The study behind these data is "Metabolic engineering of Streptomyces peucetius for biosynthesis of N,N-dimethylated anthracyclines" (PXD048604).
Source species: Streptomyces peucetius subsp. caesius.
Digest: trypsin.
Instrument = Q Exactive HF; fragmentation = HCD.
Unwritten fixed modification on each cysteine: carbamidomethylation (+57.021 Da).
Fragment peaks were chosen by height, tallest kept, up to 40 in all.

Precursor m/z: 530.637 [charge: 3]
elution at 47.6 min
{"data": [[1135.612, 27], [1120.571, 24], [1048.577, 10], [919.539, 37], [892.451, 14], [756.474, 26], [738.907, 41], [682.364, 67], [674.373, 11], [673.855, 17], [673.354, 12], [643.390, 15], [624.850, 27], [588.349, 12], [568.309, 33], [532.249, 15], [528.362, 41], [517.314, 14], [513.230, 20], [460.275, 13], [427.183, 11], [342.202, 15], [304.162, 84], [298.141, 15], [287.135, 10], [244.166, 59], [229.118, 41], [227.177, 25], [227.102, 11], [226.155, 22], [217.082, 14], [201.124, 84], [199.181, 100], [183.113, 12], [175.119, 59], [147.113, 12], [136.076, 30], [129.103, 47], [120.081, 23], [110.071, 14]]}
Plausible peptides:
1. ILDLSEYLDRKPK [99%]
Modifications: none; Molecular formula: C72H120N18O22; Matched intensity: 71%; Protein: Sn-glycerol-3-phosphate ABC transporter ATP-binding protein UgpC (ugpC, A0ABY6I7G6); Position in protein: 122-134; Taxon: Streptomyces peucetius
Annotation:
- y_1-H2O, 129.10
- Imm-Y, 136.08
- y_1, 147.11
- internal-LS-H2O, 183.11
- a_2, 199.18
- internal-LS, 201.12
- internal-SE, 217.08
- y_2-H2O, 226.16
- b_2, 227.18
- internal-LD, 229.12
- y_2, 244.17
- b_3, 342.20
- y_7^2, 460.28
- y_4, 528.36
- y_9^2, 568.31
- y_10^2, 624.85
- y_5, 643.39
- y_11-H2O^2, 673.35
- y_11-NH3^2, 673.86
- y_11^2, 682.36
- y_12^2, 738.91
- y_6, 756.47
- y_7, 919.54
- y_8, 1048.58
- y_9, 1135.61